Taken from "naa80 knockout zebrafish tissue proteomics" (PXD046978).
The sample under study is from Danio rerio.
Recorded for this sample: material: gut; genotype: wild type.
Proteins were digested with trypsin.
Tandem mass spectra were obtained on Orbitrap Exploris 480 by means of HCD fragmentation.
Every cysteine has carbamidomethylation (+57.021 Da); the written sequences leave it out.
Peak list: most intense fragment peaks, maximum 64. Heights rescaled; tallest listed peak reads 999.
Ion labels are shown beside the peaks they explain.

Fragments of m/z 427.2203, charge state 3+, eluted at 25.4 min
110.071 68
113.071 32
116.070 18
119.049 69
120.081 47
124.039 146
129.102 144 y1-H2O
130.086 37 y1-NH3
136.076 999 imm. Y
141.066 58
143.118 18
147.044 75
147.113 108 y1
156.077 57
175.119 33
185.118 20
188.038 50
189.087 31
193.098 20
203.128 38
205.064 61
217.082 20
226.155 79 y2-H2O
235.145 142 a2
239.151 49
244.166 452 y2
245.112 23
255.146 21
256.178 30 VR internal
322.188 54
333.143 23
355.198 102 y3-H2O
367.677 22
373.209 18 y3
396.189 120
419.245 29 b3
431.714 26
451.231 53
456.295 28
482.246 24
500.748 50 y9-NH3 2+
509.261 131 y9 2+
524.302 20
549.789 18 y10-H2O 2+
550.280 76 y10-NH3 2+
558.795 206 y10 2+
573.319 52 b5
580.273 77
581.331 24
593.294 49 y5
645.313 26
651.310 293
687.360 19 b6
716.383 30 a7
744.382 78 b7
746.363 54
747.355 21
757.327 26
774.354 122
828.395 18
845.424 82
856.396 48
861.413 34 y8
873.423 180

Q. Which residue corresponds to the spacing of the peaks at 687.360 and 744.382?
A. A difference of 57.022 is observed; it matches glycine (G), residue mass 57.021.

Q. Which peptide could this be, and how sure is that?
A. YVRPGNGYEPK - almost certain